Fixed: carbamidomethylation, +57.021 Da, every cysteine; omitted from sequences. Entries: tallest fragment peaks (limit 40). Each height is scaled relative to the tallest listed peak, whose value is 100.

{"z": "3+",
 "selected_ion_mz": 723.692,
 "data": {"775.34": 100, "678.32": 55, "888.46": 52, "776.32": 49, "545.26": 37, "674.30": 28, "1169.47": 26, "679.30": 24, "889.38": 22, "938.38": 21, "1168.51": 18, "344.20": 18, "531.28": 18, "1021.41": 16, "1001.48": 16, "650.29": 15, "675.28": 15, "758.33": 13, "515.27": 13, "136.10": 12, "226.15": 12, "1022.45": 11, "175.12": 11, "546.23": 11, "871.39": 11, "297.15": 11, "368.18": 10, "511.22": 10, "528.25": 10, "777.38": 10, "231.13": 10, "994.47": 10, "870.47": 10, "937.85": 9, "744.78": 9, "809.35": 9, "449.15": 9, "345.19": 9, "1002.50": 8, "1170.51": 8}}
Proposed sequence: YPQAAFPYTELLTENQQR, 99%
Modified residues: none
Chemical formula: C98H145N25O31
Monoisotopic mass: 2168.0538 Da
Intensity explained: 71%
Bonds covered: 8 of 17
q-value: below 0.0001
Stretches of unproven order: Y1-A5, P7-Y8, T9-E10, L12-T13, N15-Q17
Fragment annotation:
immonium Y	136.10
y1	175.12
b9-H2O++	511.22
y4-NH3	528.25
b5	531.28
y4	545.26
y4 13C	546.23
a6	650.29
y5	674.30
y5 13C	675.28
b6	678.32
b6 13C	679.30
b7-NH3 or y6-NH3	758.33
y6 or b7	775.34
y7-NH3	871.39
y7	888.46
y7 13C	889.38
b8	938.38
y17-H2O++	994.47
y8	1001.48
y8 13C	1002.50
b9-H2O	1021.41
b9-H2O 13C	1022.45
b10	1168.51

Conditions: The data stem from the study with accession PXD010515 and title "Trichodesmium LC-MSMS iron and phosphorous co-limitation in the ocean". Species: Trichodesmium erythraeum IMS101. The sample: strain: IMS101. Proteins were digested with trypsin. Spectra were acquired on Orbitrap Fusion. Low-resolution MS/MS; allow 0.5 m/z on fragment masses.